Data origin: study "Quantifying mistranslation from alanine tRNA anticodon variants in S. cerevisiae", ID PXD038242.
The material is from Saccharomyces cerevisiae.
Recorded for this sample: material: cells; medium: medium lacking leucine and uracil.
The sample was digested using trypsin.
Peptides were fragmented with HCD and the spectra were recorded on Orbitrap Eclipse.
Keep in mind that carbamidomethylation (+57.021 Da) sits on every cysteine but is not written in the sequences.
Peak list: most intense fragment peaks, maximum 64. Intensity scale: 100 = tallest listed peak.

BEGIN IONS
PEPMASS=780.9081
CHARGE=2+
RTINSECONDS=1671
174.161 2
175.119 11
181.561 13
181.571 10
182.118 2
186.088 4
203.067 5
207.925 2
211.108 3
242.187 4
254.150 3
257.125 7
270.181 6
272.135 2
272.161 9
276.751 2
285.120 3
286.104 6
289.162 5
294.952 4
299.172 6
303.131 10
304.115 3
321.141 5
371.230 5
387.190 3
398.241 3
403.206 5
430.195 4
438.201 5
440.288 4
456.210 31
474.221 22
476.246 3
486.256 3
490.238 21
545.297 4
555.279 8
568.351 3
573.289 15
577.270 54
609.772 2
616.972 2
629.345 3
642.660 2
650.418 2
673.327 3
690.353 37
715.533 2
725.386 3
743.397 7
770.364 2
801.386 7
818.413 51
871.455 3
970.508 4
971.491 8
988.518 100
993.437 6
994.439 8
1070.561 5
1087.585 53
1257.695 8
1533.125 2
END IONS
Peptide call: SDTK[Acetyl]VK[Acetyl]QLSSNNR, 0.90
Elemental formula: C63H109N21O25 | Calculated mass: 1559.7903 Da | Backbone bonds with an ion: 11 of 12 | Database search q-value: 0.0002 | Protein match: Histone deacetylase HOS3 (HOS3, Q02959) | Organism: Saccharomyces cerevisiae | Precursor neutral mass: 1559.802 Da
Assigned peaks:
  175.119 y1
  203.067 b2
  242.187 internal K[Acetyl]V-CO
  254.150 internal TK[Acetyl]-H2O
  270.181 internal K[Acetyl]V
  272.135 y2-NH3
  272.161 internal TK[Acetyl]
  286.104 b3-H2O
  289.162 y2
  299.172 internal K[Acetyl]Q
  304.115 b3
  371.230 internal TK[Acetyl]V
  387.190 internal DTK[Acetyl]
  398.241 internal VK[Acetyl]Q
  403.206 y3
  440.288 internal K[Acetyl]VK[Acetyl]
  456.210 b4-H2O
  474.221 b4
  486.256 internal DTK[Acetyl]V
  490.238 y4
  545.297 a5
  555.279 b5-H2O
  568.351 internal K[Acetyl]VK[Acetyl]Q
  573.289 b5
  577.270 y5
  629.345 y10(2+)
  673.327 y6-NH3
  690.353 y6
  725.386 b6-H2O
  743.397 b6
  801.386 y7-NH3
  818.413 y7
  871.455 b7
  970.508 y8-H2O
  971.491 y8-NH3
  988.518 y8
  1070.561 y9-NH3
  1087.585 y9
  1257.695 y10